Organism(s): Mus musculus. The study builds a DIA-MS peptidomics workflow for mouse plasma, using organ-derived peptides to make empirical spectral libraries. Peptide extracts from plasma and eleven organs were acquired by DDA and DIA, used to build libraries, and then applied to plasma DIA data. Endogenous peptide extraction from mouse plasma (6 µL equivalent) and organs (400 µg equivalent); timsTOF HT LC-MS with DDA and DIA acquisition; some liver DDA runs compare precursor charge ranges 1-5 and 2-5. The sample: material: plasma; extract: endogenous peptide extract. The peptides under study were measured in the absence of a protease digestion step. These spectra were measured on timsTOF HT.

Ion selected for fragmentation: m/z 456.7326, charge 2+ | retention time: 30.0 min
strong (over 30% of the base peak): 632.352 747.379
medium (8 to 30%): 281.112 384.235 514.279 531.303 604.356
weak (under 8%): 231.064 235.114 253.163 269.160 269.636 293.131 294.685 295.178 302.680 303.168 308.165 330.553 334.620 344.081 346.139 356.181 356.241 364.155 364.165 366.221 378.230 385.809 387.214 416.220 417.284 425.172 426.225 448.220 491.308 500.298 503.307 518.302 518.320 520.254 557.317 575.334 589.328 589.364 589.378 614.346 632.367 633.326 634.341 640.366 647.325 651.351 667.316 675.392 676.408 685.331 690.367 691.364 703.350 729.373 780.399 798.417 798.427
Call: GGLRFTDF
Match probability: 0.99
Mods: none | Molecular formula: C42H61N11O12 | Explained intensity: 59% | Backbone bonds with an ion: 6 of 7 | Precursor neutral mass: 911.451 Da
Peak assignments: 281.112 y2, 308.165 b6-NH3++, 356.241 a4, 366.221 b4-H2O, 384.235 b4, 448.220 precursor-NH3++, 503.307 a5, 514.279 b5-NH3, 520.254 int. RFTD, 531.303 b5, 604.356 a6, 614.346 b6-H2O, 632.352 b6, 667.316 y5-H2O, 685.331 y5, 729.373 b7-H2O, 747.379 b7, 780.399 y6-H2O, 798.417 y6